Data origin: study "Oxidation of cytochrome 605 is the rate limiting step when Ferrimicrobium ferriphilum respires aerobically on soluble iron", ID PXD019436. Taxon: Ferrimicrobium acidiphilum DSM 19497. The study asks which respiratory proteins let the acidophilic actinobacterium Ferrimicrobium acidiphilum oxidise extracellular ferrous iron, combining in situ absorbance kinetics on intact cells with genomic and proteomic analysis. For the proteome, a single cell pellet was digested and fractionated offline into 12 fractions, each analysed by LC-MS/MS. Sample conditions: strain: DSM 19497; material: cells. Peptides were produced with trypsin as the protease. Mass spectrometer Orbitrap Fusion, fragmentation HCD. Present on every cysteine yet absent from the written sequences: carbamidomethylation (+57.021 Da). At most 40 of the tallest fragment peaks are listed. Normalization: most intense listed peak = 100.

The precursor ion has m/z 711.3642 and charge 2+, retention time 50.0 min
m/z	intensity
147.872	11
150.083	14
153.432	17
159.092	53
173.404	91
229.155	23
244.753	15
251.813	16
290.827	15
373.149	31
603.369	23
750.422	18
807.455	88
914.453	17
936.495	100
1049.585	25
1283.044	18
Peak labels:
mz,ion
229.16,y2 +PL
603.37,y5 +FAR
750.42,y6 +F
807.46,y7 +G
936.50,y8 +E
1049.59,y9 +I
373.15,b3 +GEW
159.09,imm(W)
Interpretation: GEWIEGFFARPL
Assignment confidence: near certain, 99%
Modified residues: none
Theoretical neutral mass: 1420.7139 Da
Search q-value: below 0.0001
Protein's organism: Ferrimicrobium acidiphilum
Measured neutral mass: 1420.714 Da
Cleavage: one end was not made by the enzyme
Order not shown by the fragments: G1-W3, F8-R10, P11-L12